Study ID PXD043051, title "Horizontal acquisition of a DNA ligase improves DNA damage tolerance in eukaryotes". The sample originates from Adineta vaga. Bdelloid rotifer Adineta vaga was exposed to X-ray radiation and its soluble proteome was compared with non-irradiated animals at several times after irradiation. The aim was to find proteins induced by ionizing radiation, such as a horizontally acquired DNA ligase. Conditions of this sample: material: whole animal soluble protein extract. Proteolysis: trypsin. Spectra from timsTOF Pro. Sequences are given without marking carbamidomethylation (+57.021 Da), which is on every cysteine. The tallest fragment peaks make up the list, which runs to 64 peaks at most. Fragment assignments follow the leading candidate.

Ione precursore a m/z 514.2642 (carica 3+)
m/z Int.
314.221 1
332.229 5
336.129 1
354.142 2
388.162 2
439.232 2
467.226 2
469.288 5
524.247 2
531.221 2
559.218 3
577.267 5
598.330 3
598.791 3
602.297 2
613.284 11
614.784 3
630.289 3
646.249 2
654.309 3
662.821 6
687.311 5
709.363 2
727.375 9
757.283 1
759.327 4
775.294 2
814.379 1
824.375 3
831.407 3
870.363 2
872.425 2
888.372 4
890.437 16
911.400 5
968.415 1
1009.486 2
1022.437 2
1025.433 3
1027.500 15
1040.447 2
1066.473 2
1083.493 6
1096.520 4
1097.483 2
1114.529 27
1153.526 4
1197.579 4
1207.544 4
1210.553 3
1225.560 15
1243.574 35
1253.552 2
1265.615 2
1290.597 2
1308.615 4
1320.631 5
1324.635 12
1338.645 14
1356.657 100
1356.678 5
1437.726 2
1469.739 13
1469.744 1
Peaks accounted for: 314.221 (y3-H2O+); 332.229 (y3+); 336.129 (internal ESH-H2O); 354.142 (internal ESH); 388.162 (internal SHY); 467.226 (internal LESH); 469.288 (y4+); 524.247 (internal EEHK); 559.218 (internal HYEE); 598.330 (y5+); 613.284 (y10-H2O++); 709.363 (y6-H2O+); 727.375 (y6+); 872.425 (y7-H2O+); 890.437 (y7+); 1009.486 (y8-H2O+); 1027.500 (y8+); 1096.520 (y9-H2O+); 1114.529 (y9+); 1225.560 (y10-H2O+); 1243.574 (y10+); 1320.631 (b11-NH3+); 1338.645 (y11-H2O+); 1356.657 (y11+); 1469.739 (y12+)
Proposed peptides: {"ALLESHYEEHKGK": "fair", "AILESHYEEHKGK": "speculative"}
These differ only by I and L, which have the same mass.